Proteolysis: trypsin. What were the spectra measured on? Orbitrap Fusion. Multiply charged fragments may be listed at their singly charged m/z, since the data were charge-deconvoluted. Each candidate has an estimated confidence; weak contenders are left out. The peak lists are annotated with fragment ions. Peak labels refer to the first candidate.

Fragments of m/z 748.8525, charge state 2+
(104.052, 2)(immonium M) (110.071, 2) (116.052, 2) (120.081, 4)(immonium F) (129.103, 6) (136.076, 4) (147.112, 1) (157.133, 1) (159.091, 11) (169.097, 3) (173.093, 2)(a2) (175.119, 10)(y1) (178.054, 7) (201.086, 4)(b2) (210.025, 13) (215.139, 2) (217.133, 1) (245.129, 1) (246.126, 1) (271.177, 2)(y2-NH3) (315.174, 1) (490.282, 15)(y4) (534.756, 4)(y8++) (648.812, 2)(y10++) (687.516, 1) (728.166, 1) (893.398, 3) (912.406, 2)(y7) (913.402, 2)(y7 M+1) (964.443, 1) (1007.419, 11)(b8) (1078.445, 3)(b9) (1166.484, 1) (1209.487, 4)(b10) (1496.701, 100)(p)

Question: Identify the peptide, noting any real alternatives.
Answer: AELDRFC(cam)DAMIR
Confidence: 99%

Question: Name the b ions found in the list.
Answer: b2, b8, b9 and b10.

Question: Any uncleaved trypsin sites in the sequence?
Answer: 1; cleavage was missed after R5.

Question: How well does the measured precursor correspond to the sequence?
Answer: The m/z should be 748.8529 in theory, so the error is -0.5 ppm.

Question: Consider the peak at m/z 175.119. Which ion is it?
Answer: m/z 175.119 is identified as y1, representing the last residue (R), charge 1+.